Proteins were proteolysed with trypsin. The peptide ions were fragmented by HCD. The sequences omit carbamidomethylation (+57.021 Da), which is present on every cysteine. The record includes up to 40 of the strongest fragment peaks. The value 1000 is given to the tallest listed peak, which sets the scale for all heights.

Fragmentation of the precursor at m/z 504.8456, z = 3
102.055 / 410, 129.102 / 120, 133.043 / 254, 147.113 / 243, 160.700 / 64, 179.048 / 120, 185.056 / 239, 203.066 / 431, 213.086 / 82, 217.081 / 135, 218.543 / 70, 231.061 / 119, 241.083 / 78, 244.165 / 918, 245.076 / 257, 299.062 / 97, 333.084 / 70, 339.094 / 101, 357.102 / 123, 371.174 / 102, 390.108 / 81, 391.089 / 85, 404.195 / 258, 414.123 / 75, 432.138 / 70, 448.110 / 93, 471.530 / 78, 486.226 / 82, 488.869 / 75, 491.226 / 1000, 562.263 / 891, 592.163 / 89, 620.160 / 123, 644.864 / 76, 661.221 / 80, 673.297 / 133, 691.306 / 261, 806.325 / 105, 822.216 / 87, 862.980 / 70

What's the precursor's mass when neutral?
M = (m/z − 1.00728) × 3 = 1511.515 Da.

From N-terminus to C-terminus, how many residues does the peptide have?
14 residues long.

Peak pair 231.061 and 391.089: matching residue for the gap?
With a residue mass of 160.031, cysteine (C) with carbamidomethylation matches the gap of 160.028.

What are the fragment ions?
y1 +K: 147.113
y2 +P: 244.165
y3 +C: 404.195
y4 +S: 491.226
y5 +A: 562.263
y6 +E: 691.306
y7 +D: 806.325
b2 +DD: 231.061
b3 +C: 391.089
b4 +G: 448.110
b6 +DG: 620.160
b8 +SD: 822.216
y1-H2O: 129.102
y6-H2O: 673.297
a2: 203.066
a6: 592.163
DE-CO internal: 217.081
DE internal: 245.076
DCG internal: 333.084
CGDG internal: 390.108
E immonium: 102.055
C(cam) immonium: 133.043

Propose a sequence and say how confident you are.
1. DDCGDGSDEASCPK (confidence 0.99)

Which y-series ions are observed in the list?
y1, y2, y3, y4, y5, y6 and y7.

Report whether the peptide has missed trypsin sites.
Missed cleavages: none.

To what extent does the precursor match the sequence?
Taking 504.8453 as the calculated m/z, the error equals +0.6 ppm.